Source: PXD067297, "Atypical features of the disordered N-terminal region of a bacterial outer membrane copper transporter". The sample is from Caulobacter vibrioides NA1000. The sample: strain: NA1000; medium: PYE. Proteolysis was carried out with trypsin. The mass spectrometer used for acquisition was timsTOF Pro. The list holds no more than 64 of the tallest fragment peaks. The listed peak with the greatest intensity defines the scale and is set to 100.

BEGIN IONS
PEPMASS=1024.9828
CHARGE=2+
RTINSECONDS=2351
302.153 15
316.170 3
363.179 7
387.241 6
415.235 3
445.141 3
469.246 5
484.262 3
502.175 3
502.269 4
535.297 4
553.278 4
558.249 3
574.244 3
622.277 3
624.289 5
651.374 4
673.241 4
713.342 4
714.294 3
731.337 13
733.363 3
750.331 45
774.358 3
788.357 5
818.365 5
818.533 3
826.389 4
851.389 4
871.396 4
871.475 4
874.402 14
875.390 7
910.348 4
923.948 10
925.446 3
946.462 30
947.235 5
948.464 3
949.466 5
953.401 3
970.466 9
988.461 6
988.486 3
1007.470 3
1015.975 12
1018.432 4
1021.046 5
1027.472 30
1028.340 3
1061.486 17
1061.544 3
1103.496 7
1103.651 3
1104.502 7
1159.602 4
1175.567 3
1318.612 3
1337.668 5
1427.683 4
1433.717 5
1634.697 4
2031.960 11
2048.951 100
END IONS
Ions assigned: 2048.951 precursor, 750.331 y7, 946.462 y9, 1061.486 y10, 302.153 b3, 874.402 y17^2, 731.337 b7, 1015.975 precursor-H2O^2, 923.948 y18^2, 970.466 b10-H2O, 363.179 y3, 875.390 b9, 1104.502 b11 13C, 1103.496 b11, 387.241 a4, 788.357 b8, 502.269 b5, 1634.697 y16, 1427.683 b15, 484.262 b5-H2O, 774.358 y15^2, 622.277 y5, 988.486 b10, 1318.612 y13, 415.235 b4
Peptide matches:
* MAVISNDGSIDPVGAC(+57.02)VGMR (prob. 99%)
Modified residues: carbamidomethylation on C16 | Chemical formula: C83H141N25O29S3 | Calculated monoisotopic mass: 2047.9489 Da | Cleavages seen: 12 of 19 | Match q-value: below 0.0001 | From protein: Transcription termination/antitermination protein NusA (nusA, A0A0H3C3M7) | Position in protein: 245-264 | Residues the ladder does not order: M1-A2, N6-D7, P12-V13, G14-A15, C16-V17, G18-R20